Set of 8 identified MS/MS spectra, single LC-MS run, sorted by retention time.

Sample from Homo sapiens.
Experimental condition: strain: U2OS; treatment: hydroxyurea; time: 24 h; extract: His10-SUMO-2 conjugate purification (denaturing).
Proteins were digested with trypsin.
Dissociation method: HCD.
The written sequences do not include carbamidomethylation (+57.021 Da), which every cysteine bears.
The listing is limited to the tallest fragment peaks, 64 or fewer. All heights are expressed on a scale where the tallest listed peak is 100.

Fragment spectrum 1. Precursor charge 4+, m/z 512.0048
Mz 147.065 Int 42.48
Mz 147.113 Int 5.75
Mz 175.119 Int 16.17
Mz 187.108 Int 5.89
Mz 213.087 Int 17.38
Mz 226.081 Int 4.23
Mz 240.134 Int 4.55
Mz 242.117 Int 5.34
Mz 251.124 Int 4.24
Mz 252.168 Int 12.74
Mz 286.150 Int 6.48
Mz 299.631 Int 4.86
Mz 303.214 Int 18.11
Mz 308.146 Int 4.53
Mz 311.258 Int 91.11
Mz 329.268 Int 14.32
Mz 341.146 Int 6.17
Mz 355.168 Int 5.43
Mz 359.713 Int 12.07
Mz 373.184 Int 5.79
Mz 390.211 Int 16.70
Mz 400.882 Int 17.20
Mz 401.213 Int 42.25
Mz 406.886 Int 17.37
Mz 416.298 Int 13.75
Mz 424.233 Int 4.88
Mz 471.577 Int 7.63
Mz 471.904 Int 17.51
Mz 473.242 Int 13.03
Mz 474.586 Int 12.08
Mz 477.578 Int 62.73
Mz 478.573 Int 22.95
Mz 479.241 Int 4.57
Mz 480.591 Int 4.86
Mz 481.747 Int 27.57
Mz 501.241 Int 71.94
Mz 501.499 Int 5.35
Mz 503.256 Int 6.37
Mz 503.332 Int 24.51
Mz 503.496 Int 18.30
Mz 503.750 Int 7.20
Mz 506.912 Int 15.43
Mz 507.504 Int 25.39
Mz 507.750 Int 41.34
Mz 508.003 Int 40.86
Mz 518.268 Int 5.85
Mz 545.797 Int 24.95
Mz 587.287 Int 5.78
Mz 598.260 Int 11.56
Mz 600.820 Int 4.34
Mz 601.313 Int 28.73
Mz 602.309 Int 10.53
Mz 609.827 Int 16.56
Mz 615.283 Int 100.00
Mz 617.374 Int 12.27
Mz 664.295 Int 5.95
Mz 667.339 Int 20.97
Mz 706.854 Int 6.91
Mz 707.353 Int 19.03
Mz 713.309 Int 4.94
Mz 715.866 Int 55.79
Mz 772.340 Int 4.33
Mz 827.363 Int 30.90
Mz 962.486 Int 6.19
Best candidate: RESQNPDQKDETNSIKR
Reliability: secure
Calculated mass: 2043.9934 Da | Mass error: -1.6 ppm | Residues whose order the peaks leave open: R1-E2
Explained peaks: 175.119 = y_1, 213.087 = int PD, 242.117 = b_4-H2O²⁺, 251.124 = b_4²⁺, 252.168 = y_4²⁺, 286.150 = b_2, 299.631 = b_5-NH3²⁺, 303.214 = y_2, 308.146 = b_5²⁺, 341.146 = int PDQ, 355.168 = b_3-H2O, 359.713 = y_6²⁺, 373.184 = b_3, 406.886 = y_10³⁺, 416.298 = y_3, 424.233 = y_7²⁺, 473.242 = a_4, 477.578 = y_12³⁺, 481.747 = y_8²⁺, 501.241 = b_4, 503.332 = y_4, 507.504 = parent-H2O⁴⁺, 507.750 = parent-NH3⁴⁺, 508.003 = parent-NH3⁴⁺ M+1, 545.797 = y_9²⁺, 587.287 = y_15³⁺, 598.260 = b_5-NH3, 600.820 = y_10-H2O²⁺, 601.313 = y_10-NH3²⁺, 609.827 = y_10²⁺, 615.283 = b_5, 617.374 = y_5, 664.295 = b_11²⁺, 667.339 = y_11²⁺, 706.854 = y_12-H2O²⁺, 707.353 = y_12-NH3²⁺, 713.309 = int PDQKDE, 715.866 = y_12²⁺, 827.363 = b_7, 962.486 = y_8

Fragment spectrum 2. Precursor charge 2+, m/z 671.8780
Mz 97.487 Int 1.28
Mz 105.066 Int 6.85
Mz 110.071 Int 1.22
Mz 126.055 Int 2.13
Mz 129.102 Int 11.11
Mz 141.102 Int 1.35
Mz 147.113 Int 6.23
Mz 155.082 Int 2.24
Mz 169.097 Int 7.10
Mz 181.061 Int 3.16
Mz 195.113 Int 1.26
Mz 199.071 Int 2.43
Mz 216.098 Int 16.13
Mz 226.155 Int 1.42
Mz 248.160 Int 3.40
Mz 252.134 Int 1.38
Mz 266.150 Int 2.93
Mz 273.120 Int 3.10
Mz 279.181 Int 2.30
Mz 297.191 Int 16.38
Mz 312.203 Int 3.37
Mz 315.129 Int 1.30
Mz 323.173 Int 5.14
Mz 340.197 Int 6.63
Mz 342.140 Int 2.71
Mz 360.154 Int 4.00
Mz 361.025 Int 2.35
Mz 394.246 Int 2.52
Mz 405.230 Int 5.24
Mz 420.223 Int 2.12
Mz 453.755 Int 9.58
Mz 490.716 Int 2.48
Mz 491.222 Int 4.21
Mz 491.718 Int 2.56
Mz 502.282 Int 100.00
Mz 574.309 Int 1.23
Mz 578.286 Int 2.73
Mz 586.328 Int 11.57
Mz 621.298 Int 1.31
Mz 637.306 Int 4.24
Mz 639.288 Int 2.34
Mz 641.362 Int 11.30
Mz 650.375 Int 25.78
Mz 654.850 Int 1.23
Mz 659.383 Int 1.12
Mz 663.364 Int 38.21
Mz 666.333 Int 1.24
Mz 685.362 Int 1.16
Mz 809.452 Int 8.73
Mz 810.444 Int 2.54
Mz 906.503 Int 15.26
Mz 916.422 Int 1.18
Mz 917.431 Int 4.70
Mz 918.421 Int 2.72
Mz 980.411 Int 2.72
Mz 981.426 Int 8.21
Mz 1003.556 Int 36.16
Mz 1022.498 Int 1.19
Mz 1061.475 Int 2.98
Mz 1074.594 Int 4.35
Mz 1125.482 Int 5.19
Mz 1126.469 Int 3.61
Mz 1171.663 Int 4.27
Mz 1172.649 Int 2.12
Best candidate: [Carbamyl]-KPAPPPAPPQATK
Reliability: probable
Alternative assignments: K[Carbamyl]PAPPPAPPQATK (outside chance)
The site of the modification is ambiguous.
Calculated mass: 1341.7405 Da | Mass error: +0.7 ppm | Residues whose order the peaks leave open: P6-A7, P8-A11
Explained peaks, taking the likeliest candidate: 129.102 = y_1-H2O, 141.102 = int PA-CO, 147.113 = y_1, 169.097 = int PA, 195.113 = int PP, 248.160 = y_2, 252.134 = b_2-NH3, 266.150 = int PAP, 312.203 = a_3, 323.173 = b_3-NH3, 340.197 = b_3, 405.230 = y_8²⁺, 420.223 = b_4-NH3, 453.755 = y_9²⁺, 502.282 = y_10²⁺, 586.328 = y_12²⁺, 641.362 = y_6, 663.364 = parent-NH3²⁺, 685.362 = b_7-NH3, 809.452 = y_8, 906.503 = y_9, 1003.556 = y_10, 1074.594 = y_11

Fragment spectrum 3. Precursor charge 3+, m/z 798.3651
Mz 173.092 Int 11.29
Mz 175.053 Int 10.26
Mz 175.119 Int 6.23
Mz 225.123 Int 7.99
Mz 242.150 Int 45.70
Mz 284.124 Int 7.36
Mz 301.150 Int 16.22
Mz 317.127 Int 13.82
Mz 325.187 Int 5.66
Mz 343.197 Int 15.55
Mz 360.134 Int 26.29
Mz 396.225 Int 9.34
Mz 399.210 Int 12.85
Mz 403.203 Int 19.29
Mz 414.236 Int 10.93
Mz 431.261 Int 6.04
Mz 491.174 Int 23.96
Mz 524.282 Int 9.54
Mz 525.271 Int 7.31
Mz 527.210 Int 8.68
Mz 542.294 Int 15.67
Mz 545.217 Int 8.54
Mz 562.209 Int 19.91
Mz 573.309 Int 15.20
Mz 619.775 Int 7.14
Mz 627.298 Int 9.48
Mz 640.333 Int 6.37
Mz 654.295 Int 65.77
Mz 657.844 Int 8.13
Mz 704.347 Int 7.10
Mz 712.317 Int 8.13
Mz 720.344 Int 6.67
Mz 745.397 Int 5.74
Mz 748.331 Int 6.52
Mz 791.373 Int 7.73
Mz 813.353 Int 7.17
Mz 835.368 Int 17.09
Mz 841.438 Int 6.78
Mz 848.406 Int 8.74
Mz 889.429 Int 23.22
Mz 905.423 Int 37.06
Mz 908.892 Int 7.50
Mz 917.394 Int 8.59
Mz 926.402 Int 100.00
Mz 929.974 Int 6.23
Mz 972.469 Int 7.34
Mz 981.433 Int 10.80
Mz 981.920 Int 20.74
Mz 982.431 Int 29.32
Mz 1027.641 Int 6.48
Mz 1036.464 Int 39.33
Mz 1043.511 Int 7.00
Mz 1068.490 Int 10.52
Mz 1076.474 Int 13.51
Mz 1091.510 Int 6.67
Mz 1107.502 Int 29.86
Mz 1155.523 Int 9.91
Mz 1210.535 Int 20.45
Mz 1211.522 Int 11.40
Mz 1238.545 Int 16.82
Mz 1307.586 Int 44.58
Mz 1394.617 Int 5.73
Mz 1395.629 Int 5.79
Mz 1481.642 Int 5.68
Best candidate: LQTAQPEGSSSPPMFSFSDHSR
Reliability: secure
Calculated mass: 2392.0754 Da | Mass error: -0.8 ppm | Residues whose order the peaks leave open: L1-Q2, P6-E7, G8-S9, P13-M14, F17-D19, H20-S21
Explained peaks: 173.092 = int TA, 175.119 = y_1, 225.123 = b_2-NH3, 242.150 = b_2, 284.124 = int PEG, 301.150 = int QTA, 325.187 = b_3-H2O, 343.197 = b_3, 396.225 = b_4-H2O, 399.210 = y_3, 414.236 = b_4, 524.282 = b_5-H2O, 525.271 = b_5-NH3, 542.294 = b_5, 545.217 = int PEGSSS, 654.295 = y_11²⁺, 748.331 = y_6, 813.353 = y_15²⁺, 835.368 = y_7, 917.394 = y_17-H2O²⁺, 926.402 = y_17²⁺, 981.433 = y_18-H2O²⁺, 981.920 = y_18-NH3²⁺, 982.431 = y_8, 1068.490 = b_11-H2O, 1076.474 = y_20²⁺, 1210.535 = y_10, 1307.586 = y_11, 1394.617 = y_12, 1395.629 = y_12 M+1, 1481.642 = y_13

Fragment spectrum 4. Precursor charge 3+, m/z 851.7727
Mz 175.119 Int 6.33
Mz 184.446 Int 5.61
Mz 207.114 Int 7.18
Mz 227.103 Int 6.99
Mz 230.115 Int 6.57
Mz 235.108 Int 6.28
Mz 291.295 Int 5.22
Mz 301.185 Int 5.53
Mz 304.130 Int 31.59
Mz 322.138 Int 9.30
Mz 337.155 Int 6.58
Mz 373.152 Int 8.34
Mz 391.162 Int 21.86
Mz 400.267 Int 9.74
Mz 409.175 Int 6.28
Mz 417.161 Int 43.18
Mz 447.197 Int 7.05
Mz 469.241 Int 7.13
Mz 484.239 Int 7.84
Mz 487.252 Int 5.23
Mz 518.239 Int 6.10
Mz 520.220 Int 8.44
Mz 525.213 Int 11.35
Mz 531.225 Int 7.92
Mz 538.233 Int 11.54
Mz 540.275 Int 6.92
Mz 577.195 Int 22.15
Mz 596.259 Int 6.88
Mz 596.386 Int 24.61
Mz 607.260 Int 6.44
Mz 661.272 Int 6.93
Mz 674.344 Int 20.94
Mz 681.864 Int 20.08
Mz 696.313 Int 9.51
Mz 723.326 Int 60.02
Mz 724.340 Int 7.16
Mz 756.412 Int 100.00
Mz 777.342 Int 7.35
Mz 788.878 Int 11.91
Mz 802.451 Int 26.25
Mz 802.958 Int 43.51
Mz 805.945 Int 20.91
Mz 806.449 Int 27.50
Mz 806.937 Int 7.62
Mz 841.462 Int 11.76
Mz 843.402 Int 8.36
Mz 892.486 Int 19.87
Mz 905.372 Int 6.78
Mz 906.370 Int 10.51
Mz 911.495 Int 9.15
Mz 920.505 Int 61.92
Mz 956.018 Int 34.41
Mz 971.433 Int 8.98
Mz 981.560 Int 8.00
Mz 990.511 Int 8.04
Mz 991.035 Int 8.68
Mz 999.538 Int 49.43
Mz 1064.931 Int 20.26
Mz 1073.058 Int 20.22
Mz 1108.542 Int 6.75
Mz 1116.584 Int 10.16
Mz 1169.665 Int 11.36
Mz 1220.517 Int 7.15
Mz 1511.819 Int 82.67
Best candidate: SSFSFSAGTAVPSSASASLSQPVPRK
Reliability: probable
Calculated mass: 2552.2871 Da | Mass error: +3.6 ppm | Residues whose order the peaks leave open: S1-F3, G8-T9, P12-A15, S16-Q21, P22-V23, P24-K26
Explained peaks: 207.114 = int SF-CO, 230.115 = int AGT, 235.108 = int SF, 304.130 = b_3-H2O, 322.138 = b_3, 391.162 = b_4-H2O, 400.267 = y_3, 409.175 = b_4, 538.233 = b_5-H2O, 596.386 = y_5, 756.412 = y_15²⁺, 805.945 = y_16²⁺, 806.449 = y_16²⁺ M+1, 841.462 = y_17²⁺, 911.495 = y_19-H2O²⁺, 920.505 = y_19²⁺, 956.018 = y_20²⁺, 999.538 = y_21²⁺, 1073.058 = y_22²⁺, 1116.584 = y_23²⁺, 1169.665 = y_11, 1511.819 = y_15

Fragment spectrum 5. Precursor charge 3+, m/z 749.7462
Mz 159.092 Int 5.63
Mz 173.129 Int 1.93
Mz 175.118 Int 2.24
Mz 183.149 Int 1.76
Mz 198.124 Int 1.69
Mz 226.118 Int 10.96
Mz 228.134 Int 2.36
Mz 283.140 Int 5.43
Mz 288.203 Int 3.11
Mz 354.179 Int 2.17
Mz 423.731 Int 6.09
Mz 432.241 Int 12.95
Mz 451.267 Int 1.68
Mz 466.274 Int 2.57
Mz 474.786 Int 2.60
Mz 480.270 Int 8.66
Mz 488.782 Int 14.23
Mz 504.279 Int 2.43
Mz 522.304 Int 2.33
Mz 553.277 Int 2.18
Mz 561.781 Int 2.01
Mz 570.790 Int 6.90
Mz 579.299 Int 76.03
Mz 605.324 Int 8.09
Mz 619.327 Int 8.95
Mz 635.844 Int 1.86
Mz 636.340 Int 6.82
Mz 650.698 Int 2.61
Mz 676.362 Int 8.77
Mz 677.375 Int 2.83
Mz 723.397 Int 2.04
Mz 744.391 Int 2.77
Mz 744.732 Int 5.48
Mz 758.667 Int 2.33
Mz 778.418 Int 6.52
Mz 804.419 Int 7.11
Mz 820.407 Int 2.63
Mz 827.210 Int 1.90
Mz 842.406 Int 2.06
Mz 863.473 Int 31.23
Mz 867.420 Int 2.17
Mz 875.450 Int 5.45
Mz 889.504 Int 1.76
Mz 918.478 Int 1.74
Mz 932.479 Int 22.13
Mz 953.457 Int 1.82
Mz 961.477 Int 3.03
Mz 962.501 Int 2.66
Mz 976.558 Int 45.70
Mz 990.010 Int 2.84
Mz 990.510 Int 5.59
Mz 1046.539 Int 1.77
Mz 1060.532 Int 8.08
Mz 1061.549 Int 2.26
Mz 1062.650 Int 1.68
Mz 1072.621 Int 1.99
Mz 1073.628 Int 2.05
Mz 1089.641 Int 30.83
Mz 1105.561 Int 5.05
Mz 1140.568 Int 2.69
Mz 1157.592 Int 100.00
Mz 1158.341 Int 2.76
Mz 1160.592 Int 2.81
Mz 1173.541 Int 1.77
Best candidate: TVHLANLNLLPQGAQATSELR isolated at M+1
Reliability: probable
Calculated mass: 2245.2179 Da | Residues whose order the peaks leave open: T1-L4, L7-N8, S18-E19
Explained peaks: 173.129 = a_2, 175.118 = y_1, 198.124 = int PQ-CO, 226.118 = int PQ, 228.134 = int NL, 283.140 = int PQG, 288.203 = y_2, 354.179 = int PQGA, 423.731 = b_8-NH3²⁺, 432.241 = b_8²⁺, 451.267 = b_4, 480.270 = b_9-NH3²⁺, 488.782 = b_9²⁺, 504.279 = y_4, 522.304 = b_5, 553.277 = int PQGAQA, 570.790 = y_11-NH3²⁺, 579.299 = y_11²⁺, 605.324 = y_5, 635.844 = y_12²⁺, 636.340 = b_6, 676.362 = y_6, 804.419 = y_7, 863.473 = b_8, 875.450 = y_8, 932.479 = y_9, 976.558 = b_9, 1060.532 = y_10, 1072.621 = b_10-NH3, 1073.628 = b_10-NH3 M+1, 1089.641 = b_10, 1140.568 = y_11-NH3, 1157.592 = y_11

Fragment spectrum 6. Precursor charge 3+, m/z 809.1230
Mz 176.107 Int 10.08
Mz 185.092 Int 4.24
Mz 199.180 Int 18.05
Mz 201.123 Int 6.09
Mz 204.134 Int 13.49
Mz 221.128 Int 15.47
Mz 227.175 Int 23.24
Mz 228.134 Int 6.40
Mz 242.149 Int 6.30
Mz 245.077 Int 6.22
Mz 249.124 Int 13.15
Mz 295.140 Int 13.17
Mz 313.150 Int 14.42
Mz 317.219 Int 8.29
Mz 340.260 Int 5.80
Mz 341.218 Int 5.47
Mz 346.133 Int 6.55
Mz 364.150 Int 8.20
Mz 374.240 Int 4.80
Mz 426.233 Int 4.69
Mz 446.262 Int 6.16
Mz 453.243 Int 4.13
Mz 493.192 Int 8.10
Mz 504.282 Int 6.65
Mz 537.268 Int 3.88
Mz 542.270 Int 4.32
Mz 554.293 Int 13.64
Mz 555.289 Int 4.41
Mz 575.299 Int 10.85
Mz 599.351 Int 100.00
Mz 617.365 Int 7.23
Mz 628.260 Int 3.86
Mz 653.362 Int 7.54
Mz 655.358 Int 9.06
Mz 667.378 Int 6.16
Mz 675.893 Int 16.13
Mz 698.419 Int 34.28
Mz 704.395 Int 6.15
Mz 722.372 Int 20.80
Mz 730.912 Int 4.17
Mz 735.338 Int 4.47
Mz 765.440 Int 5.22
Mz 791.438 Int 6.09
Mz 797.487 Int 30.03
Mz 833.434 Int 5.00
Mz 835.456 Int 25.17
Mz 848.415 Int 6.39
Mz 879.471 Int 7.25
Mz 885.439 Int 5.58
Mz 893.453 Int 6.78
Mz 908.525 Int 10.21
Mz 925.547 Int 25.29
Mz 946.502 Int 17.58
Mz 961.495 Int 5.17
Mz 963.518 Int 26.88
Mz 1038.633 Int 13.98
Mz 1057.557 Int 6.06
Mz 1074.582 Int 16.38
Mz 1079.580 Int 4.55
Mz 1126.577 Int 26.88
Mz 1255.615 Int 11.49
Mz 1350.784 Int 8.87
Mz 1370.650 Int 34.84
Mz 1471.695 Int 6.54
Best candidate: IIINYSLEQPSQLQVVPQNLK isolated at M+1
Reliability: probable
Calculated mass: 2423.3424 Da | Residues whose order the peaks leave open: N4-Y5, L7-Q9, P10-Q12, P17-Q18, N19-K21
Explained peaks: 185.092 = int PS, 199.180 = a_2, 201.123 = int SL, 227.175 = b_2, 228.134 = int IN, 242.149 = int QL, 295.140 = int QPS-H2O, 313.150 = int QPS, 340.260 = b_3, 341.218 = int IIN, 374.240 = y_3, 426.233 = int PSQL, 453.243 = int PQNL, 504.282 = int IINY, 554.293 = int PSQLQ, 599.351 = y_5, 617.365 = b_5, 653.362 = int PSQLQV, 667.378 = y_12-NH3²⁺, 675.893 = y_12²⁺, 698.419 = y_6, 704.395 = b_6, 730.912 = y_13-H2O²⁺, 797.487 = y_7, 908.525 = y_8-NH3, 925.547 = y_8, 1038.633 = y_9, 1057.557 = b_9-NH3, 1074.582 = b_9, 1350.784 = y_12

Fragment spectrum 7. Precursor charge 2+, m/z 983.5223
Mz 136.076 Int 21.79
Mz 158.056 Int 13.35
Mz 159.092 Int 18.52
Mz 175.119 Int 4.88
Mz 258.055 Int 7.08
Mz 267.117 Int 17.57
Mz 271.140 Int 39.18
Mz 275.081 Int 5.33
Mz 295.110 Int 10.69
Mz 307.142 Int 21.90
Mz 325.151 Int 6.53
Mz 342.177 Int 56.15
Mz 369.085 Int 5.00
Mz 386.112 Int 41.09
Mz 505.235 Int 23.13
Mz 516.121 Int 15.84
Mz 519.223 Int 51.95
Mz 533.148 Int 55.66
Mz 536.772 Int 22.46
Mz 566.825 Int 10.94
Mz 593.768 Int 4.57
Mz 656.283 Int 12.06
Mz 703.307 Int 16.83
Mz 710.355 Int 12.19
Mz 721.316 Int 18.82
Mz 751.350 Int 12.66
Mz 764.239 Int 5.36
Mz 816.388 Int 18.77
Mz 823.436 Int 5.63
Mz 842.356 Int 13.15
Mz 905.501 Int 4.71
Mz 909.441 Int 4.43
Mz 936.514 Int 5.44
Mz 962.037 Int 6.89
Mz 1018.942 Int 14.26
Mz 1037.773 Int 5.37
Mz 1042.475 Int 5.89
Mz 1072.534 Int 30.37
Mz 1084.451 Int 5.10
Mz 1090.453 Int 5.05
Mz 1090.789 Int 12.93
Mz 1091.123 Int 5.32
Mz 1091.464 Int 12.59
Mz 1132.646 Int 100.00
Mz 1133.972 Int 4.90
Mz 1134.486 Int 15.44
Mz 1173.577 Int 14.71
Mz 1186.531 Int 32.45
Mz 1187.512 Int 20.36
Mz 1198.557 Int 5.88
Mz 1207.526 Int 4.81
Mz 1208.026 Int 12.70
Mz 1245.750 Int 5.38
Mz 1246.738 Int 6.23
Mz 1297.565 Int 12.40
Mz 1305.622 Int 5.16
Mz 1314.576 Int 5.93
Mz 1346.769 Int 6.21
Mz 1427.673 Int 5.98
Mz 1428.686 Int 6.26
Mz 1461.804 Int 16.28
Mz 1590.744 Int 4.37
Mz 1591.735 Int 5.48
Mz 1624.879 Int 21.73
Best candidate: [Carbamyl]-NLAYDTLPVLIHGNGPTK
Reliability: secure
Calculated mass: 1965.0320 Da | Mass error: -1.0 ppm | Residues whose order the peaks leave open: P8-V9, H12-K18
Explained peaks: 136.076 = imm. Y, 158.056 = b_1, 271.140 = b_2, 325.151 = b_3-NH3, 342.177 = b_3, 505.235 = b_4, 566.825 = y_11²⁺, 703.307 = b_6-H2O, 710.355 = y_7, 721.316 = b_6, 816.388 = b_7-H2O, 823.436 = y_8, 936.514 = y_9, 1132.646 = y_11, 1245.750 = y_12, 1346.769 = y_13, 1461.804 = y_14, 1624.879 = y_15

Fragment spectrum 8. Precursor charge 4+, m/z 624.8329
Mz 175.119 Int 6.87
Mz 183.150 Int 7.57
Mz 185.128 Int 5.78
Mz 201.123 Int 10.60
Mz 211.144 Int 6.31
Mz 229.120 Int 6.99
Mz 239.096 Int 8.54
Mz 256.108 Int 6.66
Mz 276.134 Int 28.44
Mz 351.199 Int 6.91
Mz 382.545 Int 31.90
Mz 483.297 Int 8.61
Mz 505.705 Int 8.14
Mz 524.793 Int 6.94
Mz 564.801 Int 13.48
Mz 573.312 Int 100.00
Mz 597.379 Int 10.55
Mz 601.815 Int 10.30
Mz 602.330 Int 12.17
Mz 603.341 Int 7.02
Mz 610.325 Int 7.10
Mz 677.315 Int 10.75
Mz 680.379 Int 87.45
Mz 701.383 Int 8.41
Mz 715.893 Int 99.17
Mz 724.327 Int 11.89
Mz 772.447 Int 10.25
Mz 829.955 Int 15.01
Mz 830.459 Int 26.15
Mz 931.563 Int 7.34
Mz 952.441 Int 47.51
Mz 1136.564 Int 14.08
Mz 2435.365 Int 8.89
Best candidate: FQIGDYLDIAITPPNRAPPPSGR isolated at M+1
Reliability: probable
Calculated mass: 2494.2969 Da | Residues whose order the peaks leave open: F1-Q2, I3-Y6, I11-T12, P14-A17, P18-G22
Explained peaks: 175.119 = y_1, 185.128 = int IA, 201.123 = int LD-CO, 229.120 = int LD, 276.134 = b_2, 382.545 = y_11³⁺, 524.793 = y_10²⁺, 564.801 = y_11-NH3²⁺, 573.312 = y_11²⁺, 610.325 = y_6, 680.379 = y_13²⁺, 715.893 = y_14²⁺, 724.327 = b_6, 772.447 = y_15²⁺, 829.955 = y_16²⁺, 830.459 = y_16²⁺ M+1, 952.441 = b_8, 1136.564 = b_10